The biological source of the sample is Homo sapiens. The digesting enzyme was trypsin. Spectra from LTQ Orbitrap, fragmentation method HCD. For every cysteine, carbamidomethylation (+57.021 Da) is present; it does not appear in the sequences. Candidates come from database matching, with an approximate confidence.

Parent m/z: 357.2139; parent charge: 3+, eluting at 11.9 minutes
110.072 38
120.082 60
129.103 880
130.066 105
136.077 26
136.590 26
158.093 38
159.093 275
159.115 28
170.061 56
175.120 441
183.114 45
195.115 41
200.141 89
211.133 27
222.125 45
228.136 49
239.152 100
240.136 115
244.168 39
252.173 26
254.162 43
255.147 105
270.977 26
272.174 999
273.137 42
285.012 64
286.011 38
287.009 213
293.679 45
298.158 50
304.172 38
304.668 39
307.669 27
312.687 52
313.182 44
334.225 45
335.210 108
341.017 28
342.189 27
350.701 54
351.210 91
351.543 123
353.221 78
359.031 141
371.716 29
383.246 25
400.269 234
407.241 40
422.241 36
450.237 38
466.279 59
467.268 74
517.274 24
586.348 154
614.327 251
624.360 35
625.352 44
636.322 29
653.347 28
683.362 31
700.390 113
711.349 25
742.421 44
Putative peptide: QKLNWKPR, probability 99%
Chemical formula: C49H80N16O11; Calculated monoisotopic mass: 1068.6192 Da; Error: +0.6 ppm; Intensity explained: 55%; Species: Homo sapiens; Neutral mass: 1068.620 Da
Peak assignments: 175.120 = y1+, 272.174 = y2+, 136.590 = y2++, 400.269 = y3+, 586.348 = y4+, 293.679 = y4++, 700.390 = y5+, 350.701 = y5++, 407.241 = y6++, 158.093 = y1-NH3+, 254.162 = y2-H2O+, 255.147 = y2-NH3+, 383.246 = y3-NH3+, 683.362 = y5-NH3+, 342.189 = y5-NH3++, 239.152 = b2-H2O+, 240.136 = b2-NH3+, 120.082 = b2-H2O++, 353.221 = b3-NH3+, 466.279 = b4-H2O+, 467.268 = b4-NH3+, 653.347 = b5-NH3+, 351.210 = parent-H2O+++, 351.543 = parent-NH3+++, 200.141 = int. LN-CO, 228.136 = int. LN, 159.093 = immonium W